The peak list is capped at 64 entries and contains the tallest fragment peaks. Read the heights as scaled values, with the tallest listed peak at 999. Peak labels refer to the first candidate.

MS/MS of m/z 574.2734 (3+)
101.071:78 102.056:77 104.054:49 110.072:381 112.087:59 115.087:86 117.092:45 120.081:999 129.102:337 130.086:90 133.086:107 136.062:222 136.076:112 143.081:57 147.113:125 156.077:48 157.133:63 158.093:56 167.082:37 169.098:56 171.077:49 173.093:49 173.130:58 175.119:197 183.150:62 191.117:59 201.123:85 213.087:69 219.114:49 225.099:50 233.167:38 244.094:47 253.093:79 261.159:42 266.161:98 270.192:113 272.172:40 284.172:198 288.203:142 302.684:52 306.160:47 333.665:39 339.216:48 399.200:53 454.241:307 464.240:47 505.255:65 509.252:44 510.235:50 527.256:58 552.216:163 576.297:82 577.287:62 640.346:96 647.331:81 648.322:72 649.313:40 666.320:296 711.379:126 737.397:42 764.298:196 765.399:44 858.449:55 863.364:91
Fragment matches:
120.081  imm. F
110.072  imm. H
129.102  y1-H2O
454.241  b4-H3PO4
666.320  b6-H3PO4
284.172  y2
764.298  b6
552.216  b4
711.379  y6
147.113  y1
270.192  b2
266.161  y2-H2O
640.346  y5
863.364  b7
130.086  y1-NH3
576.297  y10-H2O^2+
253.093  int DH
101.071  imm. Q
213.087  int DP
191.117  int FA-CO
112.087  imm. R-NH3
527.256  y4
858.449  y7
399.200  y3
510.235  y4-NH3
225.099  int DH-CO
219.114  int FA
339.216  b3-H3PO4
244.094  int QD
765.399  b7-H3PO4
509.252  y4-H2O
333.665  b6-H3PO4^2+
Peptide: RLS[Phospho]DPDVFAIQDHK 0.99
Modifications: phosphorylation on S3; Molecular formula: C72H114N21O26P; Matched intensity: 67%; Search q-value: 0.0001; Protein: MFS general substrate transporter (NCU17155, V5IKB3)

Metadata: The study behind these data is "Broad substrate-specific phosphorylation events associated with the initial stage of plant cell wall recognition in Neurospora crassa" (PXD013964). Organism(s): Neurospora crassa. Recorded for this sample: strain: FGSC 2489; genotype: wild type; medium: Vogel's salts, pre-grown on 2% sucrose; treatment: D-glucose; dose: 2 mM; time: 2 minute; extract: IMAC phosphopeptide enrichment. Digestion was done with trypsin. The spectra were recorded on Q Exactive.